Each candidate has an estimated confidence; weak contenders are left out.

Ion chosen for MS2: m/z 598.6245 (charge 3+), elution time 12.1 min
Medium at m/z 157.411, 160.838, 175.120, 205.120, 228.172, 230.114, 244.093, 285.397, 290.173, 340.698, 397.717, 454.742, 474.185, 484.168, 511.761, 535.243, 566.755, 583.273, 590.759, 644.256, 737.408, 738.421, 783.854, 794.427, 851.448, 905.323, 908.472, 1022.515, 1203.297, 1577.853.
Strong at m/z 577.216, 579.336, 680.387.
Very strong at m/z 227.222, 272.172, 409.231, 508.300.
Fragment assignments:
y1	175.120
y2	272.172
y3	409.231
y3++	205.120
y4	508.300
y5	579.336
y5++	290.173
y6	680.387
y6++	340.698
y7	737.408
y8	794.427
y8++	397.717
y9	851.448
y10	908.472
y10++	454.742
y12	1022.515
y12++	511.761
y17++	783.854
b2	228.172
b5-NH3	583.273
internal GTA	230.114
internal NE	244.093
Hits:
  VKNEEGDGGGGGGTAVHPR [0.99]
PTMs: none
Molecular formula: C72H116N26O28
Error: +3.6 ppm
Protein's organism: Danio rerio
Order not fixed by the main ion series: V1-K2, N3-D7

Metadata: Taxonomy: Danio rerio. Proteins were proteolysed with trypsin. Which fragmentation method? HCD.